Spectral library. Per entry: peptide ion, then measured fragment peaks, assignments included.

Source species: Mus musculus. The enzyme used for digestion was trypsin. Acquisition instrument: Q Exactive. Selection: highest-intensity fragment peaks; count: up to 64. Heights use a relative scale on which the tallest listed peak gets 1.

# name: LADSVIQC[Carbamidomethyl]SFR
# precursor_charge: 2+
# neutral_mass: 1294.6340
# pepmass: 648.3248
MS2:
101.071  0.09 immonium Q,
102.055  0.06,
104.053  0.09,
110.072  0.31,
120.081  0.39 immonium F,
129.103  0.48,
130.087  0.06,
136.076  0.46,
141.103  0.06,
143.118  0.05,
147.113  0.09,
155.117  0.05,
157.134  0.67 a2,
158.092  0.05 y1-NH3,
159.078  0.05 int. AD-CO,
166.061  0.08,
167.083  0.06,
173.129  1.00,
175.119  0.45 y1,
185.055  0.05 int. DS-H2O,
185.092  0.08,
185.129  0.55 b2,
185.164  0.06 int. VI-CO,
187.072  0.06 int. AD,
199.182  0.07,
200.140  0.05,
201.123  0.33,
203.067  0.09 int. DS,
205.445  0.05,
213.159  0.06 int. VI,
227.175  0.05,
231.885  0.05,
242.150  0.08 int. IQ,
244.167  0.06,
265.155  0.05,
284.125  0.16 int. DSV-H2O,
300.155  0.26 b3,
302.135  0.08 int. DSV,
332.145  0.06,
355.163  0.15,
361.198  0.06,
369.179  0.08 b4-H2O,
387.189  0.15 b4,
409.216  0.05 y3,
440.250  0.09,
468.246  0.06 b5-H2O,
486.259  0.05 b5,
569.251  0.24 y4,
599.350  0.06 b6,
682.282  0.06,
697.310  0.51 y5,
793.370  0.22 y6-NH3,
810.393  0.98 y6,
812.385  0.18,
909.465  0.09 y7,
910.456  0.07,
922.407  0.06,
979.434  0.21,
996.490  0.21 y8,
1095.472  0.17,
1111.533  0.33 y9,
1113.524  0.07,
1182.547  0.17 y10
Assignment confidence: 0.99

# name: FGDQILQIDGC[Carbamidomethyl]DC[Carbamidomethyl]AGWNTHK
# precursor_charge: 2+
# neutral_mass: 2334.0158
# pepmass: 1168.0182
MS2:
205.098  0.13 b2,
242.150  0.16 int. QI,
244.093  0.17 int. DQ,
284.174  0.12 y2,
301.115  0.13 int. GDQ,
320.125  0.61 b3,
337.151  0.45,
355.236  0.12 int. QIL,
414.200  0.21 int. GDQI,
448.182  1.00 b4,
494.298  0.15,
499.265  0.37 y4,
516.248  0.36,
533.274  0.38 a5,
561.269  0.49 b5,
742.369  0.21 y6,
825.495  0.15,
973.436  0.21 y8,
1305.523  0.56 y11,
1420.526  0.67 y12,
1533.596  0.33 y13,
1534.631  0.43,
1644.660  0.38 y14-NH3,
1774.751  0.49 y15
Assignment confidence: 0.99